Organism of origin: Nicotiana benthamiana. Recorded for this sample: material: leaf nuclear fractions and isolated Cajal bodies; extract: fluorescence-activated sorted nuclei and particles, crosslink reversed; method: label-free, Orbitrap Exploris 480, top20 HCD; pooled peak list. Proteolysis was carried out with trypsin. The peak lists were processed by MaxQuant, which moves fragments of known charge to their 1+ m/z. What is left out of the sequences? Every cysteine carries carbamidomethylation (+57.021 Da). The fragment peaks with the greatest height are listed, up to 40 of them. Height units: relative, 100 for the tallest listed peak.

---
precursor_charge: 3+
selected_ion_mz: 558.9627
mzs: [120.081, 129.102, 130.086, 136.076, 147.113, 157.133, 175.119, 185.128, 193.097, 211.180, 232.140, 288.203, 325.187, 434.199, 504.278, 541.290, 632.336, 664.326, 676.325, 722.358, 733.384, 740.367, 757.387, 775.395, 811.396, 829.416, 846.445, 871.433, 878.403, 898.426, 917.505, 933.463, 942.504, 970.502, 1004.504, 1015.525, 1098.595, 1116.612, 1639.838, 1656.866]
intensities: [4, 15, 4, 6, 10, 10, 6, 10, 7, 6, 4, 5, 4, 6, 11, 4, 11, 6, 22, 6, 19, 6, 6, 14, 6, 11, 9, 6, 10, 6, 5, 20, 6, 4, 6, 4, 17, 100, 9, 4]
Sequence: KNNVNTSALTQSEIR [near certain, 99%]
Elemental formula: C68H119N23O26; Theoretical neutral mass: 1673.8697 Da; Residues the ladder does not order: K1-S7, S12-E13
Ions assigned:
175.12 → y1+
288.20 → y2+
504.28 → y4+
632.34 → y5+
733.38 → y6+
740.37 → b7-H2O+
829.42 → b8+
917.51 → y8+
942.50 → b9+